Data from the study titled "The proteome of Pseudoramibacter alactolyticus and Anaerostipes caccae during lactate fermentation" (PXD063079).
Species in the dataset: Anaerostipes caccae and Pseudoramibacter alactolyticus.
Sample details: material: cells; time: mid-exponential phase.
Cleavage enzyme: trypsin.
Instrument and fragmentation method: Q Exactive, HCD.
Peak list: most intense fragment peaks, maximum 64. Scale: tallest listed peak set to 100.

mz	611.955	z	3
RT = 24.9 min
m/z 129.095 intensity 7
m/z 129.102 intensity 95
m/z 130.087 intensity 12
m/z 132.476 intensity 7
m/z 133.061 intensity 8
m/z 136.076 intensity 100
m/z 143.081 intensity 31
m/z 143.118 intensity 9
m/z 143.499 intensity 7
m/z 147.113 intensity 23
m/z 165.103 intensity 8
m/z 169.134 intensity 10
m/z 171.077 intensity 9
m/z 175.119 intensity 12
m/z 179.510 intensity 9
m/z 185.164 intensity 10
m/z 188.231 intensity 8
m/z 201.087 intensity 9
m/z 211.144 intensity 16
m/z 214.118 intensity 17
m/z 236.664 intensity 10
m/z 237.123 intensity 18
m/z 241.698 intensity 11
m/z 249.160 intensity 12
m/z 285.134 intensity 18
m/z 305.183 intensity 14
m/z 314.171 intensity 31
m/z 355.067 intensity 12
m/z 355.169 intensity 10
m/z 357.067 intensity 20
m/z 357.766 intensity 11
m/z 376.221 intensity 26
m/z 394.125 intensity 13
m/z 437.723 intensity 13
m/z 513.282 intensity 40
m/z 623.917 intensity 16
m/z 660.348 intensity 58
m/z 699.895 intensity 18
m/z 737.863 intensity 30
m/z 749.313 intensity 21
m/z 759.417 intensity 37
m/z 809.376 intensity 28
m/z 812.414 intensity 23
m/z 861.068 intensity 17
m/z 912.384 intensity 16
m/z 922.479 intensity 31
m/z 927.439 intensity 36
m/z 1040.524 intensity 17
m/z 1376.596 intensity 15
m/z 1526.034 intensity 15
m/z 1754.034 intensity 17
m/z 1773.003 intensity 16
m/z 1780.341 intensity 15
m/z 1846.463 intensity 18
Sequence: FKDQDDYYVFHAGTK
Match confidence: confident, 99%
Chemical formula: C85H116N20O26; Share of listed intensity explained: 44%; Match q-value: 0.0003; Taxon: Anaerostipes caccae
Peak labels:
m/z 129.095 intensity 7 id ?
m/z 129.102 intensity 95 id y1-18
m/z 130.087 intensity 12 id y1-17
m/z 132.476 intensity 7 id ?
m/z 133.061 intensity 8 id ?
m/z 136.076 intensity 100 id immonium Y
m/z 143.081 intensity 31 id ?
m/z 143.118 intensity 9 id ?
m/z 143.499 intensity 7 id ?
m/z 147.113 intensity 23 id y1
m/z 165.103 intensity 8 id ?
m/z 169.134 intensity 10 id ?
m/z 171.077 intensity 9 id ?
m/z 175.119 intensity 12 id ?
m/z 179.510 intensity 9 id ?
m/z 185.164 intensity 10 id ?
m/z 188.231 intensity 8 id ?
m/z 201.087 intensity 9 id ?
m/z 211.144 intensity 16 id ?
m/z 214.118 intensity 17 id ?
m/z 236.664 intensity 10 id ?
m/z 237.123 intensity 18 id ?
m/z 241.698 intensity 11 id ?
m/z 249.160 intensity 12 id ?
m/z 285.134 intensity 18 id ?
m/z 305.183 intensity 14 id y3
m/z 314.171 intensity 31 id ?
m/z 355.067 intensity 12 id ?
m/z 355.169 intensity 10 id ?
m/z 357.067 intensity 20 id ?
m/z 357.766 intensity 11 id ?
m/z 376.221 intensity 26 id y4
m/z 394.125 intensity 13 id int(DDY)
m/z 437.723 intensity 13 id ?
m/z 513.282 intensity 40 id y5
m/z 623.917 intensity 16 id ?
m/z 660.348 intensity 58 id y6
m/z 699.895 intensity 18 id ?
m/z 737.863 intensity 30 id ?
m/z 749.313 intensity 21 id b6
m/z 759.417 intensity 37 id y7
m/z 809.376 intensity 28 id ?
m/z 812.414 intensity 23 id ?
m/z 861.068 intensity 17 id ?
m/z 912.384 intensity 16 id b7
m/z 922.479 intensity 31 id y8
m/z 927.439 intensity 36 id ?
m/z 1040.524 intensity 17 id ?
m/z 1376.596 intensity 15 id ?
m/z 1526.034 intensity 15 id ?
m/z 1754.034 intensity 17 id ?
m/z 1773.003 intensity 16 id ?
m/z 1780.341 intensity 15 id ?
m/z 1846.463 intensity 18 id ?